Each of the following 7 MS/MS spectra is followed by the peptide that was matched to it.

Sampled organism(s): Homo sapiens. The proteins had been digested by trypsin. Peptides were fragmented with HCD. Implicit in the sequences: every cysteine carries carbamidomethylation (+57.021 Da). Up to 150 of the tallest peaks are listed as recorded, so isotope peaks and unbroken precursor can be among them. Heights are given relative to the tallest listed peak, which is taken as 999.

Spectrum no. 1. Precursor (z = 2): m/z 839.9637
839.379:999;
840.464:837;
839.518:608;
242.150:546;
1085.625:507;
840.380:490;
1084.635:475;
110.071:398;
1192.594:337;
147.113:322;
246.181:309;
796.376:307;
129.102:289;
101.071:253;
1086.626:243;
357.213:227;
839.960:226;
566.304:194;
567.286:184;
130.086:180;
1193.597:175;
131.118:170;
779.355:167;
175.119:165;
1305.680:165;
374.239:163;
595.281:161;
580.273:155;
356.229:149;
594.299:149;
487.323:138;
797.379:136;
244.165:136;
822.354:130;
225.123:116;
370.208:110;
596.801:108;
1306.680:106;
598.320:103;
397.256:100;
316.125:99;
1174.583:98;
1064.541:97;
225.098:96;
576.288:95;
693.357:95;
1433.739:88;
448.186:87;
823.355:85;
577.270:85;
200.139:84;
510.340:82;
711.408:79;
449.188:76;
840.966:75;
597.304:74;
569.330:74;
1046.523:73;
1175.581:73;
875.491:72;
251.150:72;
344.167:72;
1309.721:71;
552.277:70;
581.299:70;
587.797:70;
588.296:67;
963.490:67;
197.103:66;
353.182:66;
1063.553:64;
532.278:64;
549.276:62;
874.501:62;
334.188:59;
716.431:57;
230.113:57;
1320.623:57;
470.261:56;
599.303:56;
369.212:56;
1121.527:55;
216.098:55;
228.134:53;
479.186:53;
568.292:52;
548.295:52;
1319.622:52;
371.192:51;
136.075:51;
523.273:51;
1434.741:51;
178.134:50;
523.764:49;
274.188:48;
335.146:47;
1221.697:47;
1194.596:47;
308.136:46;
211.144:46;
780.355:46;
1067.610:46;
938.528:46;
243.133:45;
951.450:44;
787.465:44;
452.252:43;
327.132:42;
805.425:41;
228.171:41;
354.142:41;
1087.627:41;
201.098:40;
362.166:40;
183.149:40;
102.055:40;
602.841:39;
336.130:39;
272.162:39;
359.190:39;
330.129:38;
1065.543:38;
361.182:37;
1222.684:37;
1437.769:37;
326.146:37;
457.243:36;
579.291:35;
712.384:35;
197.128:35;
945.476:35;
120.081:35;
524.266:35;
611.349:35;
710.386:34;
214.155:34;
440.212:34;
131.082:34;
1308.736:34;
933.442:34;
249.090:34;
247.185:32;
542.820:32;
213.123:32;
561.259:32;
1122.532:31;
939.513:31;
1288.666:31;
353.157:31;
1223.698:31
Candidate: LQQ(+0.98)SHPLSATQIQVK (probable)
Chemical formula: C73H123N21O24
Share of listed intensity explained: 47%
Taxon: Homo sapiens
Annotated peaks: immonium Q = 101.071 | immonium H = 110.071 | y1-H2O = 129.102 | y1-NH3 = 130.086 | y1 = 147.113 | internal PL-CO = 183.149 | internal SH-CO = 197.103 | internal QV-CO = 200.139 | internal PL = 211.144 | a2 = 214.155 | internal SH = 225.098 | b2-NH3 = 225.123 | internal QV = 228.134 | y2-H2O = 228.171 | internal TQ = 230.113 | b2 = 242.150 | y2 = 246.181 | y2 isotope = 247.185 | internal LSA = 272.162 | internal Q(+0.98)SH-H2O = 336.130 | b3-H2O = 353.182 | internal Q(+0.98)SH = 354.142 | y3-H2O = 356.229 | y3-NH3 = 357.213 | internal PLSA = 369.212 | internal QIQ = 370.208 | b3 = 371.192 | y3 = 374.239 | b4-H2O = 440.212 | internal PLSAT = 470.261 | y4 = 487.323 | b10-H2O^2 = 523.764 | b10-H2O^2 isotope = 524.266 | y10^2 = 542.820 | a5 = 567.286 | a5 isotope = 568.292 | b5-H2O = 577.270 | b11-H2O^2 = 587.797 | b11-H2O^2 isotope = 588.296 | b5 = 595.281 | b11^2 = 596.801 | b11^2 isotope = 597.304 | internal PLSATQ = 598.320 | y11-NH3^2 = 602.841 | y11^2 = 611.349 | y13-H2O^2 = 710.386 | y6 = 716.431 | y7 = 787.465 | b7 = 805.425 | precursor^2 = 839.960 | y8 = 874.501 | b9-H2O = 945.476 | b9 = 963.490 | b10-H2O = 1046.523 | b10 = 1064.541 | b10 isotope = 1065.543 | y10-NH3 = 1067.610 | y10 = 1084.635 | b11-H2O = 1174.583 | b11-H2O isotope = 1175.581 | b11 = 1192.594 | b11 isotope = 1193.597 | b11 2nd isotope = 1194.596 | y11 = 1221.697 | b12 = 1305.680 | b12 isotope = 1306.680 | y12 = 1308.736 | b13 = 1433.739 | b13 isotope = 1434.741 | y13 = 1437.769

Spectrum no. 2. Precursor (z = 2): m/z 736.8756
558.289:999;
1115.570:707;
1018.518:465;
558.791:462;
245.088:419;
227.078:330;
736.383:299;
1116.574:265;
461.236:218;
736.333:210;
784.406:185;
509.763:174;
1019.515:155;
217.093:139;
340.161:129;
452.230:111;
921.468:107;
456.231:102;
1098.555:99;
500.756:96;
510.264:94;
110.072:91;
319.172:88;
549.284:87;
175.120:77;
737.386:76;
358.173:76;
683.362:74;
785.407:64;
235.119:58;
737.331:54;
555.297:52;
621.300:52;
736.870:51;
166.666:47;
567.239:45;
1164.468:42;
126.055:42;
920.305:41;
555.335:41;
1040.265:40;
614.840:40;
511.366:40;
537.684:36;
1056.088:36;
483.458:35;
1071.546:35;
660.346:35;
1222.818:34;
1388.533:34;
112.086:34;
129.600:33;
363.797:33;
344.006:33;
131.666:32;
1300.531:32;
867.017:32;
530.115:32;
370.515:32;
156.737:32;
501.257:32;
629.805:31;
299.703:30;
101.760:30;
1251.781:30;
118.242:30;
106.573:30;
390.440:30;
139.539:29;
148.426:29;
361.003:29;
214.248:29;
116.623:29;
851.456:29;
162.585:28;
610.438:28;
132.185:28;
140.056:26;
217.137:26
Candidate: (+43.01)-GGSLPPHTQVHGSR (confident)
Chemical formula: C61H97N23O20
Share of listed intensity explained: 72%
Taxon: Homo sapiens
Annotated peaks: immonium H = 110.072 | immonium R-NH3 = 112.086 | y1 = 175.120 | a3 = 217.093 | b3-H2O = 227.078 | internal PH = 235.119 | b3 = 245.088 | y3 = 319.172 | b4-H2O = 340.161 | b4 = 358.173 | y8-H2O^2 = 452.230 | y4 = 456.231 | y8^2 = 461.236 | y9^2 = 509.763 | y9^2 isotope = 510.264 | y10-H2O^2 = 549.284 | y5 = 555.297 | y10^2 = 558.289 | y10^2 isotope = 558.791 | internal PPHTQV = 660.346 | y6 = 683.362 | precursor^2 = 736.870 | y7 = 784.406 | y7 isotope = 785.407 | y8 = 921.468 | y9 = 1018.518 | y9 isotope = 1019.515 | y10 = 1115.570 | y10 isotope = 1116.574

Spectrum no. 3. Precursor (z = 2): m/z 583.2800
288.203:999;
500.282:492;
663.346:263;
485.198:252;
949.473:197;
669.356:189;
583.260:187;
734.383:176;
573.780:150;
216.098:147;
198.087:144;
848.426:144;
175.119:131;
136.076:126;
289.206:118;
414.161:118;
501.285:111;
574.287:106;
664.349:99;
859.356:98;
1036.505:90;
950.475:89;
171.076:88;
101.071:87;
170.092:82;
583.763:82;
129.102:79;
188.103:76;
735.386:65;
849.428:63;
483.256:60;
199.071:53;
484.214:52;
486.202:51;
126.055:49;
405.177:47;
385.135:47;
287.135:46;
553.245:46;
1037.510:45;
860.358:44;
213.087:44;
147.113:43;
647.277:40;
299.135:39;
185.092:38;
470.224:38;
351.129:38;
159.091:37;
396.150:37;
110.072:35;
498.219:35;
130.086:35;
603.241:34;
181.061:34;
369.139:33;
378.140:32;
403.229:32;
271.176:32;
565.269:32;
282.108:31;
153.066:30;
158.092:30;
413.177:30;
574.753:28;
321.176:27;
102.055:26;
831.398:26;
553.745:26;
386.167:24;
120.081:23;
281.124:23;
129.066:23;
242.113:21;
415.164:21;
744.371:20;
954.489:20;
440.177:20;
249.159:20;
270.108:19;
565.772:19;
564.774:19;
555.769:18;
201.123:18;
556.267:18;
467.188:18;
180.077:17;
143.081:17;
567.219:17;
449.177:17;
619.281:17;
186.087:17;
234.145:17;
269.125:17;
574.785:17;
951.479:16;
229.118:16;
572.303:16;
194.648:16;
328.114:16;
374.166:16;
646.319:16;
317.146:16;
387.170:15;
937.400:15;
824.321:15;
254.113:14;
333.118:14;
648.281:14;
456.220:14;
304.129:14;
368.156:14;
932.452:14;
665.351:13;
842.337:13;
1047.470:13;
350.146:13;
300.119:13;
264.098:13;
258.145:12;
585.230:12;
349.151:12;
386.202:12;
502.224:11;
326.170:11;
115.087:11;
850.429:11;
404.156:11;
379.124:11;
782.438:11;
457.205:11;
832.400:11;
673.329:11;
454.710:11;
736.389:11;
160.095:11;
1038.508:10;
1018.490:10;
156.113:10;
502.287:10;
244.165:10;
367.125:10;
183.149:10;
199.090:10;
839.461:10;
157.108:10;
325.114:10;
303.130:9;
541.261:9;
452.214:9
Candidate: QSTNAYPDLR via the M+1 peak (probable)
Chemical formula: C49H77N15O18
Share of listed intensity explained: 70%
Taxon: Homo sapiens
Annotated peaks: a1 = 101.071 | immonium Y = 136.076 | y1-H2O = 157.108 | y1-NH3 = 158.092 | y1 = 175.119 | internal PD-CO = 185.092 | internal NA = 186.087 | a2 = 188.103 | b2-H2O = 198.087 | b2-NH3 = 199.071 | b2-H2O isotope = 199.090 | internal DL-CO = 201.123 | internal PD = 213.087 | b2 = 216.098 | internal DL = 229.118 | internal TNA-H2O = 269.125 | y2-NH3 = 271.176 | internal TNA = 287.135 | y2 = 288.203 | y2 isotope = 289.206 | b3-H2O = 299.135 | b3-NH3 = 300.119 | internal STN = 303.130 | b3 = 317.146 | internal PDL = 326.170 | internal NAY = 349.151 | internal STNA = 374.166 | y3-NH3 = 386.202 | y3 = 403.229 | b4-H2O = 413.177 | b4-NH3 = 414.161 | b4-NH3 isotope = 415.164 | y4-NH3 = 483.256 | b5-H2O = 484.214 | b5-NH3 = 485.198 | b5-NH3 isotope = 486.202 | y4 = 500.282 | y4 isotope = 501.285 | b5 = 502.224 | y4 2nd isotope = 502.287 | precursor-H2O^2 = 573.780 | precursor-H2O^2 isotope = 574.287 | precursor-H2O^2 2nd isotope = 574.785 | y5-NH3 = 646.319 | b6-H2O = 647.277 | b6-H2O isotope = 648.281 | y5 = 663.346 | y5 isotope = 664.349 | y5 2nd isotope = 665.351 | y6 = 734.383 | y6 isotope = 735.386 | y6 2nd isotope = 736.389 | y7-NH3 = 831.398 | y7-NH3 isotope = 832.400 | y7 = 848.426 | y7 isotope = 849.428 | y7 2nd isotope = 850.429 | b8-H2O = 859.356 | b8-H2O isotope = 860.358 | y8-NH3 = 932.452 | y8 = 949.473 | y8 isotope = 950.475 | y8 2nd isotope = 951.479 | y9-H2O = 1018.490 | y9 = 1036.505 | y9 isotope = 1037.510 | y9 2nd isotope = 1038.508

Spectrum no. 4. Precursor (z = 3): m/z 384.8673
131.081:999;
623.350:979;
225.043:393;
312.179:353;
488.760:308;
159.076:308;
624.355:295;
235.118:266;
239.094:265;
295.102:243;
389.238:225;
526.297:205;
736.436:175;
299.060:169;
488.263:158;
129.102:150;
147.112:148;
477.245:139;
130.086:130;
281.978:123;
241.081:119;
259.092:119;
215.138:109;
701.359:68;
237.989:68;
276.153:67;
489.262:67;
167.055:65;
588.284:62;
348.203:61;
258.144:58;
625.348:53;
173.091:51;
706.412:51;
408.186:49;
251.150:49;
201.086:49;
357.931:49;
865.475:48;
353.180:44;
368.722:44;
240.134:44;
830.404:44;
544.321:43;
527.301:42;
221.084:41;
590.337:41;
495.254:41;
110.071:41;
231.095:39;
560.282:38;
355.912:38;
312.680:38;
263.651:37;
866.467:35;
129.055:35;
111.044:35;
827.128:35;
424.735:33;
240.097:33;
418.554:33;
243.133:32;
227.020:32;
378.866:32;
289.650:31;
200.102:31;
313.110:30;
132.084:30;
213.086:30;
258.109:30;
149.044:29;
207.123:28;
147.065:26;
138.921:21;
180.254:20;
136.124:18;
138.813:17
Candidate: SAQ(+0.98)ELPHIEK (confident)
Chemical formula: C50H81N13O18
Share of listed intensity explained: 68%
Taxon: Homo sapiens
Annotated peaks: immonium H = 110.071 | y1-H2O = 129.102 | y1-NH3 = 130.086 | a2 = 131.081 | a2 isotope = 132.084 | y1 = 147.112 | b2 = 159.076 | internal AQ(+0.98)-CO = 173.091 | internal AQ(+0.98) = 201.086 | internal PH-CO = 207.123 | internal EL-CO = 215.138 | internal Q(+0.98)E-CO = 231.095 | internal PH = 235.118 | internal Q(+0.98)E-H2O = 241.081 | internal EL = 243.133 | internal HI = 251.150 | y2-H2O = 258.144 | internal Q(+0.98)E = 259.092 | y4^2 = 263.651 | y2 = 276.153 | y5^2 = 312.179 | y5^2 isotope = 312.680 | internal LPH = 348.203 | y6^2 = 368.722 | precursor-H2O^3 = 378.866 | y3 = 389.238 | y7-NH3^2 = 424.735 | internal ELPH = 477.245 | y8-H2O^2 = 488.760 | y8-H2O^2 isotope = 489.262 | y4 = 526.297 | y4 isotope = 527.301 | y5 = 623.350 | y5 isotope = 624.355 | y6 = 736.436 | y7 = 865.475

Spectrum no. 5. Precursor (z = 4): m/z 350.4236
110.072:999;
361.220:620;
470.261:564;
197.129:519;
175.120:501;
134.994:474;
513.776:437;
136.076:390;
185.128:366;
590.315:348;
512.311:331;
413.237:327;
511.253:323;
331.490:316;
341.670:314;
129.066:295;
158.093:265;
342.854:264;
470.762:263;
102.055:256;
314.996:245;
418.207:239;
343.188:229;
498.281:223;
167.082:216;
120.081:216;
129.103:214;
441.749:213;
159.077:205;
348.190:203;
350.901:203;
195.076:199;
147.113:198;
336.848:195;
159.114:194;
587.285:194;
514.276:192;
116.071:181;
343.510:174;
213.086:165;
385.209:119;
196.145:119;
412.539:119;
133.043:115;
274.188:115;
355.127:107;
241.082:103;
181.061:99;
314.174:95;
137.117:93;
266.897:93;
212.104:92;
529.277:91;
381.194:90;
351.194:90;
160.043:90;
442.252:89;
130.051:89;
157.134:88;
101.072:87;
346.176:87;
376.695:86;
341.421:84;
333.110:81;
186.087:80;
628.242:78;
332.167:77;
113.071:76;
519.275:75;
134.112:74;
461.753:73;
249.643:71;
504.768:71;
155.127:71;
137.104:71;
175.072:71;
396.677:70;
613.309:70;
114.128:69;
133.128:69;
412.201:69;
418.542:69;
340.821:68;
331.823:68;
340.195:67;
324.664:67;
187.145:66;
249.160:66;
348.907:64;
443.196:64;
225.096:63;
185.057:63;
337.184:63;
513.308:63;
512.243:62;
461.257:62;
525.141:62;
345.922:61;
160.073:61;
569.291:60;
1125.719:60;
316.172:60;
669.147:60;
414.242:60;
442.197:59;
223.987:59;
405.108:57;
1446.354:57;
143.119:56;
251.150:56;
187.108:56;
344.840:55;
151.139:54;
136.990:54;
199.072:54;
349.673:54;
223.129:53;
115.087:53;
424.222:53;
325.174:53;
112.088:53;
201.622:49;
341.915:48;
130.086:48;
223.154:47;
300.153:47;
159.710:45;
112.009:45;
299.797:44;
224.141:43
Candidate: QEDSGLRDHSVR (confident)
Chemical formula: C55H91N21O22
Share of listed intensity explained: 34%
Taxon: Homo sapiens
Annotated peaks: a1 = 101.072 | immonium E = 102.055 | immonium H = 110.072 | immonium R-NH3 = 112.088 | y1-NH3 = 158.093 | y1 = 175.120 | b2-NH3 = 241.082 | y4^2 = 249.643 | y2 = 274.188 | y9^3 = 342.854 | y9^3 isotope = 343.188 | precursor-H2O^4 = 345.922 | precursor-H2O^4 isotope = 346.176 | b3-H2O = 355.127 | y3 = 361.220 | y6-NH3^2 = 376.695 | y10^3 = 381.194 | y6^2 = 385.209 | y7^2 = 441.749 | b8-H2O^2 = 442.197 | y7^2 isotope = 442.252 | y8-H2O^2 = 461.257 | y8-NH3^2 = 461.753 | y8^2 = 470.261 | y8^2 isotope = 470.762 | y4 = 498.281 | y9-H2O^2 = 504.768 | y9^2 = 513.776 | y9^2 isotope = 514.276 | y5 = 613.309

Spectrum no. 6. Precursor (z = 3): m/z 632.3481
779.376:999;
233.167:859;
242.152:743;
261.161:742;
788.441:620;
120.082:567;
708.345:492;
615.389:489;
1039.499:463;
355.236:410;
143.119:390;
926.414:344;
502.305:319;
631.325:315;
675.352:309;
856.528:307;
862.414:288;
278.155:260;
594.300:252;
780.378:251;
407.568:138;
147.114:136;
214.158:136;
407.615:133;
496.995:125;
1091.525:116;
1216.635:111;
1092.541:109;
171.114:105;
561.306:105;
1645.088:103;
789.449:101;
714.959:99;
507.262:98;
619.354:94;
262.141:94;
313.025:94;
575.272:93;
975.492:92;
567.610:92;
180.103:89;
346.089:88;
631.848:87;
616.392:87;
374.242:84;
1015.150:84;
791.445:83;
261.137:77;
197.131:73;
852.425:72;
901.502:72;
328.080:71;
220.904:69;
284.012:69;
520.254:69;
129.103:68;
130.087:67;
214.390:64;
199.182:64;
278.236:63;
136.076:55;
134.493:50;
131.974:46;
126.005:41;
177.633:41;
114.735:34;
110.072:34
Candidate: FLIQILQLM(+15.99)ANSTQMK (confident)
Chemical formula: C84H143N21O24S2
Share of listed intensity explained: 65%
Taxon: Homo sapiens
Annotated peaks: immonium F = 120.082 | y1-H2O = 129.103 | y1-NH3 = 130.087 | y1 = 147.114 | internal IQ-CO = 214.158 | a2 = 233.167 | internal IQ = 242.152 | b2 = 261.161 | y2 = 278.155 | internal LIQ = 355.236 | b3 = 374.242 | b4 = 502.305 | y4 = 507.262 | y9^2 = 520.254 | y10-H2O^2 = 575.272 | y5 = 594.300 | b5 = 615.389 | b5 isotope = 616.392 | y6 = 708.345 | y7 = 779.376 | y7 isotope = 780.378 | b7 = 856.528 | y8-CH4SO = 862.414 | y8 = 926.414 | y9 = 1039.499 | y11-CH4SO = 1216.635

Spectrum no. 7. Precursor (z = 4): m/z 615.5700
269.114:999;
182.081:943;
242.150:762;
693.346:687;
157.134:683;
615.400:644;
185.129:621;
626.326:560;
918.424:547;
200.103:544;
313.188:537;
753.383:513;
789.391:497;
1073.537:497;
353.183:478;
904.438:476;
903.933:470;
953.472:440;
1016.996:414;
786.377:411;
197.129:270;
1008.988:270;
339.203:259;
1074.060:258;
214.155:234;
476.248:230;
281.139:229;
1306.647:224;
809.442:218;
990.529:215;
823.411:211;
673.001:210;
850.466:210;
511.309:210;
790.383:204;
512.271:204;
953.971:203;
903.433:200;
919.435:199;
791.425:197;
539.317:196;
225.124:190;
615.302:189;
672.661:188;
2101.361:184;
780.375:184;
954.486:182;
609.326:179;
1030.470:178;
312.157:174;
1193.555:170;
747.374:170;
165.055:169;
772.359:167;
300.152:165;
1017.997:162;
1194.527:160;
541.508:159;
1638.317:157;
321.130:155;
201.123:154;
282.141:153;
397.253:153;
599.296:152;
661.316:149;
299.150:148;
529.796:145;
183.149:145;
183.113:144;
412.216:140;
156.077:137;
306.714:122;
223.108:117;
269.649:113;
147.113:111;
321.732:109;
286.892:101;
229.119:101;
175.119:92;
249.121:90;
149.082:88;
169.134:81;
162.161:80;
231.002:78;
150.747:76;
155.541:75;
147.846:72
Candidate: LAQLQVAYHQLFQEYDNHIK via the M+1 peak (probable)
Chemical formula: C113H168N30O32
Share of listed intensity explained: 30%
Taxon: Homo sapiens
Annotated peaks: y1 = 147.113 | a2 = 157.134 | b2 = 185.129 | b3 = 313.188 | y3 = 397.253 | y5 = 626.326 | y6-NH3 = 772.359 | y12^2 = 786.377 | y6 = 789.391 | y14^2 = 903.433 | y14^2 isotope = 903.933 | y14^2 2nd isotope = 904.438 | y7 = 918.424 | y7 isotope = 919.435 | y16^2 = 1016.996 | y17^2 = 1073.537 | y9 = 1193.555 | y10 = 1306.647